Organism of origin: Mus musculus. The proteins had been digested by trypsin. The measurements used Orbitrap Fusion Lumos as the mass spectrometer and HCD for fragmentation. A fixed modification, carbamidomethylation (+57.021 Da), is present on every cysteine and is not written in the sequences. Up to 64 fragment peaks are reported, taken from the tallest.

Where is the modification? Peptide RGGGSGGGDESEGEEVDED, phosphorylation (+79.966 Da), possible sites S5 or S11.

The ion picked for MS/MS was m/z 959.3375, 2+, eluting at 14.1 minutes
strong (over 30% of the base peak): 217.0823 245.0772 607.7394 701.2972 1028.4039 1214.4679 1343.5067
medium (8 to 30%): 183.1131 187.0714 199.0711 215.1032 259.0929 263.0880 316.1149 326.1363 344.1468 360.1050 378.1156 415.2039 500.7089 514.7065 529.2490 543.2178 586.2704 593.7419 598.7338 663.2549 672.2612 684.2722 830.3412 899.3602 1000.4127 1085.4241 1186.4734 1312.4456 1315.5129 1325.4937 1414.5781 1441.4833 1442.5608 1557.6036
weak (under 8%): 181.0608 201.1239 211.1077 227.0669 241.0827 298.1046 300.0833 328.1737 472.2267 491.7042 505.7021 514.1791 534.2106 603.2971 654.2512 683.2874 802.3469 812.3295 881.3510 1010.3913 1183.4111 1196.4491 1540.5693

Localized to S11: RGGGSGGGDES[+79.9663]EGEEVDED. Localization to S11 is in line with b8 at 586.2704, b9 at 701.2972 and b10 at 830.3412; localization to S5 is not.

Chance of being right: 99%
Interpreted peaks: int(EG) at 187.0714, int(VD) at 215.1032, int(EE-H2O) at 241.0827, y2-H2O at 245.0772, int(EE) at 259.0929, y2 at 263.0880, int(EGE-H2O) at 298.1046, int(EGE) at 316.1149, int(EVD-H2O) at 326.1363, b4 at 328.1737, int(EVD) at 344.1468, y3-H2O at 360.1050, y3 at 378.1156, b5 at 415.2039, b6 at 472.2267, b12-H3PO4 2+ at 514.7065, b7 at 529.2490, b13-H3PO4 2+ at 543.2178, b8 at 586.2704, b14-H3PO4 2+ at 607.7394, b15-H3PO4 2+ at 672.2612, b9-H2O at 683.2874, b9-NH3 at 684.2722, b9 at 701.2972, a10 at 802.3469, b10-H2O at 812.3295, b10 at 830.3412, b11-H3PO4 at 899.3602, b12-H3PO4 at 1028.4039, b13-H3PO4 at 1085.4241, b13 at 1183.4111, b14-H3PO4 at 1214.4679, b14 at 1312.4456, b15-H3PO4 at 1343.5067, b15 at 1441.4833, b16 at 1540.5693, b17-H3PO4 at 1557.6036